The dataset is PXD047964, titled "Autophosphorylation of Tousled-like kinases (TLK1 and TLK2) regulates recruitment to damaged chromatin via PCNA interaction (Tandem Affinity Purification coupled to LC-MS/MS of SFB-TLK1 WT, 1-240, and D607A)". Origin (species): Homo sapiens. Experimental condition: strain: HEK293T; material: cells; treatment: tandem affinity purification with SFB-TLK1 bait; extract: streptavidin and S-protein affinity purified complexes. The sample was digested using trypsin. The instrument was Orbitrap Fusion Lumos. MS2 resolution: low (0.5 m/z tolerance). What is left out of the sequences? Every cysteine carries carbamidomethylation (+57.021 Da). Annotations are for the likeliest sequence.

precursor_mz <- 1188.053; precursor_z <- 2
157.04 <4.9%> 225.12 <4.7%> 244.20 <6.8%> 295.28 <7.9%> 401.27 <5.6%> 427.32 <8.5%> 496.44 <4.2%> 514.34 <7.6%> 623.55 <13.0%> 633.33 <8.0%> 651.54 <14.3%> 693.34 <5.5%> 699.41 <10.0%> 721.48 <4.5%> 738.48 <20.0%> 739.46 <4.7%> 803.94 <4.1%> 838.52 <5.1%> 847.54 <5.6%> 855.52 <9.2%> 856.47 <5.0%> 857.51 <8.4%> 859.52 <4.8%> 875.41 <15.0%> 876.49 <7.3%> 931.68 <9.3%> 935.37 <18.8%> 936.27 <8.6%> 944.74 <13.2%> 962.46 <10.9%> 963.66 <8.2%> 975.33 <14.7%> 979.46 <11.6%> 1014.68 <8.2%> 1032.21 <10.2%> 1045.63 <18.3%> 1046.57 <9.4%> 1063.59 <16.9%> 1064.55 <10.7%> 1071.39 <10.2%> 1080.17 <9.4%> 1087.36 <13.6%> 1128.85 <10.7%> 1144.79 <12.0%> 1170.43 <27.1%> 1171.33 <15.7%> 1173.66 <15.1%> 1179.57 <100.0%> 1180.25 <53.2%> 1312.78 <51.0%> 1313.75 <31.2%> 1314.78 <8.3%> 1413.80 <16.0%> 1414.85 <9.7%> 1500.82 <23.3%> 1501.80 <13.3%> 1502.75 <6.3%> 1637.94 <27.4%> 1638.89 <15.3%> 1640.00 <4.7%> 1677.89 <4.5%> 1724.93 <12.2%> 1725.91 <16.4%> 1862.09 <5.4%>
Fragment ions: 295.28 b3-H2O+, 401.27 y4+, 427.32 b4+, 496.44 b5-H2O+, 514.34 b5+, 623.55 a6+, 633.33 b6-H2O+, 651.54 b6+, 699.41 y7+, 721.48 b7-NH3+, 738.48 b7+, 739.46 b7+ iso1, 838.52 y8-NH3+, 847.54 a8+, 855.52 y8+, 856.47 y8+ iso1, 857.51 b8-H2O+, 875.41 b8+, 876.49 b8+ iso1, 931.68 y18++, 944.74 b18++, 962.46 b9+, 963.66 b9+ iso1, 975.33 y19++, 1032.21 y20++, 1045.63 b10-H2O+, 1063.59 b10+, 1064.55 b10+ iso1, 1080.17 b21++, 1087.36 y21-H2O++, 1128.85 b22++ or y11+, 1144.79 y22++, 1312.78 y13+, 1313.75 y13+ iso1, 1413.80 y14+, 1414.85 y14+ iso1, 1500.82 y15+, 1501.80 y15+ iso1, 1637.94 y16+, 1638.89 y16+ iso1, 1724.93 y17+, 1862.09 y18+
What it could be:
1) SPQNSHSHSTPSSSVRPNSPSPT (high)
Modifications: none
Monoisotopic mass: 2374.0898 Da
Explained intensity: 60%
Bond coverage: 14 of 22
From protein: Serine/threonine-protein kinase tousled-like 1 (TLK1, Q9UKI8)
Location: 170-192
Cleavage: one end was not made by the enzyme
Stretches of unproven order: P2-Q3, P11-V15, P17-N18, P20-S21, P22-T23